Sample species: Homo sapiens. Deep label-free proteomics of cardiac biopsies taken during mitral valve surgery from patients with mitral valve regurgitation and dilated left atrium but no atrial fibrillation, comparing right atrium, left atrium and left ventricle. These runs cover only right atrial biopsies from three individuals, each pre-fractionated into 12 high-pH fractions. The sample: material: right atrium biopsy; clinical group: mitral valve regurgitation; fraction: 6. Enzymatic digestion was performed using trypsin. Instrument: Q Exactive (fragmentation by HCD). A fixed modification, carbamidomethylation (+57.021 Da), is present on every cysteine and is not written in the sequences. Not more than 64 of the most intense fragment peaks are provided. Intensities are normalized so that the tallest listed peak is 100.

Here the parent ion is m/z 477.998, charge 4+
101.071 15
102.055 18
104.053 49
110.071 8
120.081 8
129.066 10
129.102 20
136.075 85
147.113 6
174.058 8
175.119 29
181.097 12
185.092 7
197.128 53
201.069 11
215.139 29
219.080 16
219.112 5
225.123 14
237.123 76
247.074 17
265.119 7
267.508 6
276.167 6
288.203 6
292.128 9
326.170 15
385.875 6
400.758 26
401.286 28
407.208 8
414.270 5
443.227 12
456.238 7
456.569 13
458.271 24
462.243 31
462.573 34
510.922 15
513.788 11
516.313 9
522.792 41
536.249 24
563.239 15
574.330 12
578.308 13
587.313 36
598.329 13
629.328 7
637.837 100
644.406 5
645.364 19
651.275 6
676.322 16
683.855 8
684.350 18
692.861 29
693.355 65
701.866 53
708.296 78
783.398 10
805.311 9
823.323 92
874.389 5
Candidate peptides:
1. ELTYQTEEDRKN(deam)ILR (50%)
2. ELTYQTEEDRKN(deam)LLR (50%)
Observed mass: 1907.963 Da
Fragment matches (best match):
101.07  immonium Q
102.06  a1
136.08  immonium Y
175.12  y1
215.14  a2
225.12  b2-H2O
237.12  TY-CO internal
265.12  TY internal
267.51  y6^3+
288.20  y2
292.13  YQ internal
326.17  b3-H2O
400.76  y6^2+
401.29  y3
458.27  y7^2+
513.79  y8-H2O^2+
516.31  y4
522.79  y8^2+
578.31  y9-H2O^2+
587.31  y9^2+
629.33  y10-NH3^2+
637.84  y10^2+
644.41  y5
692.86  y11-H2O^2+
693.36  y11-NH3^2+
701.87  y11^2+
783.40  y12^2+